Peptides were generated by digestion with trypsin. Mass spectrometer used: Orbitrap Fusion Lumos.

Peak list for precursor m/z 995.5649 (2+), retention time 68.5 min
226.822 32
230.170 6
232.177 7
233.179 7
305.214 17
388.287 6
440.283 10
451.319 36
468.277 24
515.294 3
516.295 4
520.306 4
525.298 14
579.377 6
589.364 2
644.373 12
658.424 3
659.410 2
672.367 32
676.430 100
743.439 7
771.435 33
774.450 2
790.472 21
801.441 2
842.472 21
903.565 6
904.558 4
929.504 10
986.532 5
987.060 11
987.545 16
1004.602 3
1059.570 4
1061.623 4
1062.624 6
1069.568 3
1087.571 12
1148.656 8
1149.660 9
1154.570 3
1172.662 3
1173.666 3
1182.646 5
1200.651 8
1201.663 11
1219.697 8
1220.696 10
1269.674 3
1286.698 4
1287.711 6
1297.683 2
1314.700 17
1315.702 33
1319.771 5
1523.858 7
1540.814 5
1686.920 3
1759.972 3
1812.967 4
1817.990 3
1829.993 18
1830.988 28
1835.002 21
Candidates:
- (tmtpro)-YGFVASGTLNPQK(tmtpro) - very strong
Theoretical neutral mass: 1989.1181 Da
Bond coverage: 12 of 12
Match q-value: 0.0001
Observed mass: 1989.115 Da
Peaks accounted for: y1 +K(tmtpro) = 451.319, y2 +Q = 579.377, y3 +P = 676.430, y4 +N = 790.472, y5 +L = 903.565, y6 +T = 1004.602, y7 +G = 1061.623, y8 +S = 1148.656, y9 +A = 1219.697, b1 +(tmtpro)-Y = 468.277, b2 +G = 525.298, b3 +F = 672.367, b4 +V = 771.435, b5 +A = 842.472, b6 +S = 929.504, b7 +G = 986.532, b8 +T = 1087.571, b9 +L = 1200.651, b10 +N = 1314.700, y3-18 = 658.424, y3-17 = 659.410, b8-18 = 1069.568, b9-18 = 1182.646, b10-17 = 1297.683, a1 = 440.283, a3 = 644.373, a4 = 743.439, a9 = 1172.662, a10 = 1286.698, parent-17^2+ = 987.060, whole tag = 305.214, y8 isotope = 1149.660, a9 isotope = 1173.666, b9 isotope = 1201.663, y9 isotope = 1220.696, a10 isotope = 1287.711